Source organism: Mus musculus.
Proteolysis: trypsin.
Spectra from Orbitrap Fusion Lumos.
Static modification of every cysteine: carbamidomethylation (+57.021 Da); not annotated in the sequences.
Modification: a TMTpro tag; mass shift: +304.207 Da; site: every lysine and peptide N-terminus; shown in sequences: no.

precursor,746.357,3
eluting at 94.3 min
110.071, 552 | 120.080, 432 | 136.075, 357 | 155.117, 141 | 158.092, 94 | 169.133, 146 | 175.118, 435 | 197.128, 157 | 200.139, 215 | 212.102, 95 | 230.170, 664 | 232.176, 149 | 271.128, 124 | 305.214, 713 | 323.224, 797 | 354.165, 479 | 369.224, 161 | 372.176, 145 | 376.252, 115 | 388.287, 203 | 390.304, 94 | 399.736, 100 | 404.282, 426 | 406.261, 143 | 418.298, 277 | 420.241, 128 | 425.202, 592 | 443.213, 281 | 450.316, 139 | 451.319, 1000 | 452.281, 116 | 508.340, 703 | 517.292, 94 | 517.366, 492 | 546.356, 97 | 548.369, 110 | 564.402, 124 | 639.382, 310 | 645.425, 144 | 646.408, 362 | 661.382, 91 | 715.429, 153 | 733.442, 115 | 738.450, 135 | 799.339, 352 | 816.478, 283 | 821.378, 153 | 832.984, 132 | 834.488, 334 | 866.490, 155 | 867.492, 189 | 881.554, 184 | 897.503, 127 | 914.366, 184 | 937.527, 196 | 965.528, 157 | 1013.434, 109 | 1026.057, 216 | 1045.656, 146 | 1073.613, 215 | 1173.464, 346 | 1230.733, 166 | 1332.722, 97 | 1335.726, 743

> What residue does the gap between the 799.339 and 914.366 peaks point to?
The gap amounts to 115.027; the matching residue is aspartate (D) at residue mass 115.027.

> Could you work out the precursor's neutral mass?
The neutral mass is 2236.049 Da, from (m/z − 1.00728) × 3.

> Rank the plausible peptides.
VLESTMVCVDNSEYMR
P(correct): 99%

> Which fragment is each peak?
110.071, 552 none | 120.080, 432 none | 136.075, 357 imm(Y) | 155.117, 141 none | 158.092, 94 y1-NH3 | 169.133, 146 none | 175.118, 435 y1 | 197.128, 157 none | 200.139, 215 none | 212.102, 95 none | 230.170, 664 none | 232.176, 149 none | 271.128, 124 none | 305.214, 713 tag ion | 323.224, 797 none | 354.165, 479 none | 369.224, 161 none | 372.176, 145 none | 376.252, 115 none | 388.287, 203 none | 390.304, 94 none | 399.736, 100 none | 404.282, 426 b1 | 406.261, 143 none | 418.298, 277 none | 420.241, 128 none | 425.202, 592 none | 443.213, 281 none | 450.316, 139 none | 451.319, 1000 none | 452.281, 116 none | 508.340, 703 none | 517.292, 94 none | 517.366, 492 b2 | 546.356, 97 none | 548.369, 110 none | 564.402, 124 none | 639.382, 310 none | 645.425, 144 none | 646.408, 362 b3 | 661.382, 91 none | 715.429, 153 b4-H2O | 733.442, 115 b4 | 738.450, 135 none | 799.339, 352 y6 | 816.478, 283 b5-H2O | 821.378, 153 none | 832.984, 132 none | 834.488, 334 b5 | 866.490, 155 none | 867.492, 189 none | 881.554, 184 none | 897.503, 127 none | 914.366, 184 y7 | 937.527, 196 a6 | 965.528, 157 b6 | 1013.434, 109 y8 | 1026.057, 216 none | 1045.656, 146 none | 1073.613, 215 none | 1173.464, 346 y9 | 1230.733, 166 none | 1332.722, 97 none | 1335.726, 743 none

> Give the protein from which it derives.
26S proteasome non-ATPase regulatory subunit 4 (Psmd4, O35226), residues 2 to 17.

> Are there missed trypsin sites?
Missed cleavages: none.

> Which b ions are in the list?
b1, b2, b3, b4, b5 and b6.

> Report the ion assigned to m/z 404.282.
The ion observed at m/z 404.282 is b1. It represents the first residue (V), charge 1+.